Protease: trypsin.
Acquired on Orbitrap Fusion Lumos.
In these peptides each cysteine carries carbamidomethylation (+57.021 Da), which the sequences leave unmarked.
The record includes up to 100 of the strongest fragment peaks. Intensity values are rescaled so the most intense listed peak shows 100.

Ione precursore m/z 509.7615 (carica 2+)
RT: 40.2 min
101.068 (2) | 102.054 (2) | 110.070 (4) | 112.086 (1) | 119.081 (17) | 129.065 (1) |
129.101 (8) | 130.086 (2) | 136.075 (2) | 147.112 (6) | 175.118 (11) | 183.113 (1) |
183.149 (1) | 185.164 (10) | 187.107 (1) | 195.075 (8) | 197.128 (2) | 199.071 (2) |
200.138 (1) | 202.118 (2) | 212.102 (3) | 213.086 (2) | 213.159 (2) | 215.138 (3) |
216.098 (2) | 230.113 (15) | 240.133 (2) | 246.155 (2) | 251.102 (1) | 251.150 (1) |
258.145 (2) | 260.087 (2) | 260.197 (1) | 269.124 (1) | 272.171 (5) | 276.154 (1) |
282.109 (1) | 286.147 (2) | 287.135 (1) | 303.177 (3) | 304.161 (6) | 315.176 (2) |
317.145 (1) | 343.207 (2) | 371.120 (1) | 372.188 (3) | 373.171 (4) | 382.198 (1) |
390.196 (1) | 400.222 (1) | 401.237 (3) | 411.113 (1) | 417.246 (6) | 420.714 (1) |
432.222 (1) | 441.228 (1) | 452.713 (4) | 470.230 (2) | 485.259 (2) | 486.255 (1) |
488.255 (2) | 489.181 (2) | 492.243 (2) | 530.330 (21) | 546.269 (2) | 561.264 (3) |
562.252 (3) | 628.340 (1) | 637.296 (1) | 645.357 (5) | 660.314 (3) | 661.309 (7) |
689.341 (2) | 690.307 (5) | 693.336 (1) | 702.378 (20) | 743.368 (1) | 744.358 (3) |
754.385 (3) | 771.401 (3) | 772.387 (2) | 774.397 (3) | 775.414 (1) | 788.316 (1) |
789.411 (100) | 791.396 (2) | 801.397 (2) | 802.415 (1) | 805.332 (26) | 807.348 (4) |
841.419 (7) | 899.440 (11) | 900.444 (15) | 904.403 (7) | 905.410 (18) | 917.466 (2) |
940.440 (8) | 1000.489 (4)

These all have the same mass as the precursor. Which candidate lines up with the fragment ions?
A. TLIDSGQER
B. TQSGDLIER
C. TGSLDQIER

Candidate B: TQSGDLIER. Totals of matched b and y ions: 5 for A, 10 for B and 4 for C.

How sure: firm
Identified fragments: 102.054 (Imm-E); 112.086 (Imm-R-17); 175.118 (y1); 202.118 (a2); 212.102 (b2-18); 213.086 (b2-17); 216.098 (internal-QS); 230.113 (b2); 260.087 (internal-SGD); 287.135 (y2-17); 304.161 (y2); 317.145 (b3); 373.171 (internal-SGDL); 400.222 (y3-17); 417.246 (y3); 530.330 (y4); 645.357 (y5); 702.378 (y6); 771.401 (y7-18); 772.387 (y7-17); 789.411 (y7); 900.444 (y8-17); 917.466 (y8)